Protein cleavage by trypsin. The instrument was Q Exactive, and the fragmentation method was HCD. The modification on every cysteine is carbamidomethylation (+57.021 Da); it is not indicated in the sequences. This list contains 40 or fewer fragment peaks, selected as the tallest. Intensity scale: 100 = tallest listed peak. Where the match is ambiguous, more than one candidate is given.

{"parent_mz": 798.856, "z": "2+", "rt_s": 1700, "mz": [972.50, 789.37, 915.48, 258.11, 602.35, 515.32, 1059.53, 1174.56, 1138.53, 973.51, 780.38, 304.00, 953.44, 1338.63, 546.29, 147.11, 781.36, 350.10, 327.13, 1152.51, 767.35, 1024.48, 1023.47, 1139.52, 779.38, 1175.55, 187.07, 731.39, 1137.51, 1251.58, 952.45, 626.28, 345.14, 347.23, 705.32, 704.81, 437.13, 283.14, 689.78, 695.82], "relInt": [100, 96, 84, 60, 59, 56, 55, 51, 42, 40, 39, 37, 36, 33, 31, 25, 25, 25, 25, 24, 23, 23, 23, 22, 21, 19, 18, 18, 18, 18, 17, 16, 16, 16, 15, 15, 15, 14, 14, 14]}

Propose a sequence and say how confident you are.
STSM[Oxidation]DSGPSESPASLK [very strong]

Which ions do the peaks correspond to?
147.11 -> y(1)+, 347.23 -> y(3)+, 515.32 -> y(5)+, 602.35 -> y(6)+, 731.39 -> y(7)+, 915.48 -> y(9)+, 972.50 -> y(10)+, 1059.53 -> y(11)+, 1174.56 -> y(12)+, 704.81 -> y(14)++, 695.82 -> y(14)-H2O++, 258.11 -> b(3)-H2O+, 350.10 -> int SM[Oxidation]D, 437.13 -> int SM[Oxidation]DS, 705.32 -> y(14)++ M+1

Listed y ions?
y1, y3, y5, y6, y7, y9, y10, y11, y12 and y14.

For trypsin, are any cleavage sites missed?
None were missed.

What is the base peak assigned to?
Ion y(10)+ is the peak at m/z 972.50: the last 10 residues (GPSESPASLK), charge 1+.

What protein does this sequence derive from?
Intersectin-1 (ITSN1, A0A3Q1LQU1), residues 976 to 991.